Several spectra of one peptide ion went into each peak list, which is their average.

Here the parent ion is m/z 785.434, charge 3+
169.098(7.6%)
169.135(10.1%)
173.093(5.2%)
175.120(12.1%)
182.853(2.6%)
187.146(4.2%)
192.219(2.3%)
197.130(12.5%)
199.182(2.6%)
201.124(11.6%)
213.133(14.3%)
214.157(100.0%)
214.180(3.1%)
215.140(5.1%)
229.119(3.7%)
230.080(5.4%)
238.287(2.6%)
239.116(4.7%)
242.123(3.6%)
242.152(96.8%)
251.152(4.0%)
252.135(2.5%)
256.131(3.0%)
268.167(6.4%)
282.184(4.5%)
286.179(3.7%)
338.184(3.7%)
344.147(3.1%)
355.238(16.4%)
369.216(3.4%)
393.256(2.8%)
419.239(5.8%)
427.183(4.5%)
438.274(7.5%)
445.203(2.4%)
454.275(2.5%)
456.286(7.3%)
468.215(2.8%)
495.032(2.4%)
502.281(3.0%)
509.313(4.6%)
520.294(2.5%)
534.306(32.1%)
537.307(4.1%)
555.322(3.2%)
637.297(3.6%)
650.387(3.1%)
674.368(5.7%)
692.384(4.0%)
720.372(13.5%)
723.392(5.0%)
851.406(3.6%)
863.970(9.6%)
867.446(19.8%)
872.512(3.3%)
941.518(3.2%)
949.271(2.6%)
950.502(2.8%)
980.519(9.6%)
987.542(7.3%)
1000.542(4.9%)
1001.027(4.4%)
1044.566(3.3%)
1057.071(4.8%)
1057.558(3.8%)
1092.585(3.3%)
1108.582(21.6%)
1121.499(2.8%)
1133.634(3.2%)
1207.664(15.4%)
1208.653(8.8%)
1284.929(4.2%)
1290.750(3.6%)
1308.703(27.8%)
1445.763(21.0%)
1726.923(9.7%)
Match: [Carbamidomethyl]-IALTATPALHTVQIFGEPVYR
Conf.: 99%
PTMs: carbamidomethylation on the N-terminus | Monoisotopic mass: 2353.2794 Da | Explained intensity: 81% | Source protein: Type I restriction enzyme EcoKI endonuclease subunit (hsdR, P08956) | Taxon: Escherichia coli | Residues the ladder does not order: A5-T6, P7-L9, G16-E17, P18-V19
Fragment assignments:
214.157	a(2)
242.152	b(2)
534.306	y(4)
1308.703	y(11)
1108.582	y(9)
1445.763	y(12)
867.446	y(7)
355.238	b(3)
1207.664	y(10)
720.372	y(6)
197.130	int. PV
175.120	y(1)
201.124	int. TV
169.135	int. PV-CO
1726.923	y(15)
863.970	y(15)^2
980.519	y(8)
1208.653	y(10) M+1
169.098	int. PA
438.274	b(4)-H2O
456.286	b(4)
268.167	int. ALT-H2O
419.239	y(3)-H2O
173.093	int. TA
215.140	int. LT
723.392	y(12)^2
1000.542	y(18)^2
1057.071	y(19)^2
239.116	int. HT
509.313	b(5)-H2O
282.184	int. PAL
1001.027	y(18)^2 M+1
187.146	int. LT-CO
251.152	int. LH
1057.558	y(19)^2 M+1
338.184	y(2)
286.179	int. ALT
1092.585	y(20)^2
941.518	y(17)-NH3^2
520.294	int. PALHT

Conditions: The sample was sourced from Escherichia coli. Fragmentation was carried out by HCD.